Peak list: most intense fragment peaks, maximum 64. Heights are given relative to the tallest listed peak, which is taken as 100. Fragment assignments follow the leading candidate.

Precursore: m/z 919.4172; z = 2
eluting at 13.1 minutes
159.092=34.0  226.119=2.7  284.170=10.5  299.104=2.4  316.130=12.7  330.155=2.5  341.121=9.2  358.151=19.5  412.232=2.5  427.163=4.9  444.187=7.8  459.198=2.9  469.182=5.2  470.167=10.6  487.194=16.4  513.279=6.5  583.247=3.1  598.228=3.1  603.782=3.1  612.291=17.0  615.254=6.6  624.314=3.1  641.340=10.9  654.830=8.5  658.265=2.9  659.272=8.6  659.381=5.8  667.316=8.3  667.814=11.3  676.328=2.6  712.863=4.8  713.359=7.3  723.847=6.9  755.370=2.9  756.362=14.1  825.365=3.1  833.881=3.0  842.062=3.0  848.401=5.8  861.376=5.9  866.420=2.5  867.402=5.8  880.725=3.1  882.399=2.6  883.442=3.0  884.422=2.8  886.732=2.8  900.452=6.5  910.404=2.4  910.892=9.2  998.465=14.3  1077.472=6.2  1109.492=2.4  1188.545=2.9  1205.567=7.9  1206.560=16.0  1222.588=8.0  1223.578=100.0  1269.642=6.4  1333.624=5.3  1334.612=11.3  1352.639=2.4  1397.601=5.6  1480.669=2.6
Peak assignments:
  284.17 y2
  412.23 y3
  513.28 y4
  641.34 y5
  756.36 y6
  884.42 y7
  998.47 y8
  1223.58 y10
  612.29 y10++
  676.33 y11++
  1480.67 y12
  833.88 y13++
  358.15 b3
  487.19 b4
  615.25 b5
  624.31 y5-NH3
  866.42 y7-H2O
  867.40 y7-NH3
  1109.49 y9-NH3
  1205.57 y10-H2O
  1206.56 y10-NH3
  603.78 y10-NH3++
  1333.62 y11-H2O
  1334.61 y11-NH3
  667.32 y11-H2O++
  667.81 y11-NH3++
  825.37 y13-NH3++
  882.40 y14-NH3++
  341.12 b3-NH3
  469.18 b4-H2O
  470.17 b4-NH3
  598.23 b5-NH3
  330.16 a3
  459.20 a4
  910.40 precursor-H2O++
  910.89 precursor-NH3++
  226.12 int(QP)
  316.13 int(WE)
  444.19 int(WEQ)
  583.25 int(PQNQN[+0.9840])
  159.09 immonium W
Top hit: GNWEQPQNQN[+0.9840]QTQHK
Confidence: fairly high, 90%
Modifications: deamidation on N10
Molecular formula: C76H112N26O28
Monoisotopic mass: 1836.8139 Da
Precursor mass error: +3.2 ppm
Cleavages seen: 11 of 14
Source protein: Ubiquitin-associated protein 2-like (UBAP2L, Q14157)
Position in protein: 12-26
Organism: Homo sapiens
Neutral mass: 1836.820 Da

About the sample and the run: The sample was taken from Homo sapiens. Conditions of this sample: run type: fraction series; strain: Hep3B; material: cells; health: hepatocellular carcinoma; method: Q Exactive, data-dependent LC-MS/MS; fraction: fraction 16. Tandem mass spectra were obtained by HCD.